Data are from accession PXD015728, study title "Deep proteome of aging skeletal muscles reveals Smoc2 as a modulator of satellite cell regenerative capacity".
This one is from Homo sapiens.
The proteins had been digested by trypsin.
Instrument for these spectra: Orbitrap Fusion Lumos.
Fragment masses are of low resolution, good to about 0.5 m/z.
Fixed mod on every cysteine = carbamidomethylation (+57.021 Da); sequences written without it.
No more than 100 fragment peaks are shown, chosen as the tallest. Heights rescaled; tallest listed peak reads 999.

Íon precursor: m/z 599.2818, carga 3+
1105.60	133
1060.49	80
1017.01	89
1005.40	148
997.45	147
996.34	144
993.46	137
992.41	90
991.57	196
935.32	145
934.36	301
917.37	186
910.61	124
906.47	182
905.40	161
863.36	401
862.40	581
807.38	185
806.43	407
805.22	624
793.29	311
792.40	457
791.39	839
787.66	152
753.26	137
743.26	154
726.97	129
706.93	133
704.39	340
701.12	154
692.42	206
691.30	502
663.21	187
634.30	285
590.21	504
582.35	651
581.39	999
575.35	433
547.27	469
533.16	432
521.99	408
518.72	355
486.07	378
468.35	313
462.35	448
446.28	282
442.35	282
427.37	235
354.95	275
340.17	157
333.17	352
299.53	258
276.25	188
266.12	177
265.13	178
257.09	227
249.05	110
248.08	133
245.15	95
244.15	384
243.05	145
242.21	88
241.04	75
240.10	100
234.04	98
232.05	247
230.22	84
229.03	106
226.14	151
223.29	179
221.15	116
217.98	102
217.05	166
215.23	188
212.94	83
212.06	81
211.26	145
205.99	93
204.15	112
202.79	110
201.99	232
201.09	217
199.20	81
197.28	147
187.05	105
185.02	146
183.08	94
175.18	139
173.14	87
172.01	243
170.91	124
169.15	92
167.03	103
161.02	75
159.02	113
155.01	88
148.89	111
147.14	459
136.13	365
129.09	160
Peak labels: y1 +K 147.14, y3 +SV 333.17, y4 +E 462.35, y5 +I 575.35, y6 +E 704.39, y7 +S 791.39, y8 +A 862.40, y9 +E 991.57, y10 +N 1105.60, b2 +RS 244.15, b4 +SD 446.28, b5 +T 547.27, b6 +S 634.30, b7 +G 691.30, b8 +N 805.22, b9 +E 934.36, b10 +A 1005.40, b2-H2O 226.14, a1 or y1-H2O 129.09, b7 isotope 692.42, y7 isotope 792.40, y8 isotope 863.36, b9 isotope 935.32, y9 isotope 992.41
Putative IDs: {"RSSDTSGNEASEIESVK": 0.99}
Modifications: none
Theoretical neutral mass: 1794.8232 Da
Precursor mass error: +0.2 ppm
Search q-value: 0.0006
Residues the ladder does not order: R1-S2, S3-D4, S15-V16